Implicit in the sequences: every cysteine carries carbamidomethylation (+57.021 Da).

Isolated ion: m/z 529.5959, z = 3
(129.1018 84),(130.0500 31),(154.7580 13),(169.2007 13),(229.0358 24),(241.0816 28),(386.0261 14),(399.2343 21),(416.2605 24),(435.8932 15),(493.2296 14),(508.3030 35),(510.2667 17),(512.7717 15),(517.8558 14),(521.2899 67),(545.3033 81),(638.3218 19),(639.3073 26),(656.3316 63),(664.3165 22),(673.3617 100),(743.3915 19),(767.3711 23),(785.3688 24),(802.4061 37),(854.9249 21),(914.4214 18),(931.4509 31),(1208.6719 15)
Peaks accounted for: {"130.0500": "y1-NH3", "399.2343": "b4", "416.2605": "y3", "510.2667": "b5-H2O", "545.3033": "y4", "638.3218": "b6-H2O", "639.3073": "b6-NH3", "656.3316": "b6", "664.3165": "b11++", "673.3617": "y5", "767.3711": "b7-H2O", "785.3688": "b7", "802.4061": "y6", "914.4214": "b8", "931.4509": "y7"}
First choice: KAQAEQEEQERLQ
Confidence: 0.99
Modified residues: none
Precursor mass error: -2.4 ppm
Matched intensity: 58%
Bond coverage: 7 of 12
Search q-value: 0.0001
Neutral mass: 1585.766 Da

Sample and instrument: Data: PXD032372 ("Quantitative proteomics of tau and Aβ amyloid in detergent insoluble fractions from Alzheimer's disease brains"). Organism(s): Homo sapiens. Conditions of this sample: material: frontal cortex; clinical group: Alzheimer's disease. Protein digestion was performed with Lys-N. For these measurements the instrument was Orbitrap Eclipse and fragmentation was done by HCD.